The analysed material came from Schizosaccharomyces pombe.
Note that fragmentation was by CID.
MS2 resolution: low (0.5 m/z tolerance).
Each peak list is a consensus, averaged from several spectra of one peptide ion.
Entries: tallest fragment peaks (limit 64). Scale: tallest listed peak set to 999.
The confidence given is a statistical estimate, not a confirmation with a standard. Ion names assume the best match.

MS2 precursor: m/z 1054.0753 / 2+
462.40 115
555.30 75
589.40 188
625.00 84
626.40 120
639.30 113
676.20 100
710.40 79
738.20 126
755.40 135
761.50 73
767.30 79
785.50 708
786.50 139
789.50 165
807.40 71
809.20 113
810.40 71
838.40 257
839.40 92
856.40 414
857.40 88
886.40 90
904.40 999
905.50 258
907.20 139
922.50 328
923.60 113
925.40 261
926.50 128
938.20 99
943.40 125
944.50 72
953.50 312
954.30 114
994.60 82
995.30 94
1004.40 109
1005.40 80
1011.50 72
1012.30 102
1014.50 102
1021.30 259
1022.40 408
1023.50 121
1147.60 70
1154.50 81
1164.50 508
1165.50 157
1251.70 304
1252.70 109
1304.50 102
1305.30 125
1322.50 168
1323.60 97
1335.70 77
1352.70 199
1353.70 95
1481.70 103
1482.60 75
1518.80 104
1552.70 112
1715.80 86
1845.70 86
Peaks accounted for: b5 at 555.30, y5 at 589.40, b6 at 626.40, b7 at 755.40, y7-H2O at 767.30, y7 at 785.50, y7+i at 786.50, b8-H2O or y8-H2O at 838.40, y8 or b8 at 856.40, b9-H2O at 925.40, b9-H2O+i at 926.50, b9 at 943.40, b9+i at 944.50, y9 at 953.50, y11-NH3 at 1147.60, b11 at 1154.50, y11 at 1164.50, y11+i at 1165.50, y12 at 1251.70, y12+i at 1252.70, b13-H2O at 1304.50, b13 at 1322.50, b13+i at 1323.60, y13-NH3 at 1335.70, y13 at 1352.70, y13+i at 1353.70, y14 at 1481.70, y14+i at 1482.60, b15 at 1518.80, y15 at 1552.70, b17-NH3 at 1715.80
Sequence: LAAWLAETSNPPAPVTLLDK
Confidence in the match: 0.90
Next best: LAAWLAETSPNPAPVTLLDK, probability 0.10
The peaks leave doubt about the order of one residue pair.
Modifications: none
Calculated mass: 2106.1361 Da
Share of listed intensity explained: 52%
Cleavages seen: 8 of 19
Order taken from the database: L1-L5, N10-P11, P12-A13, P14-V15, T16-K20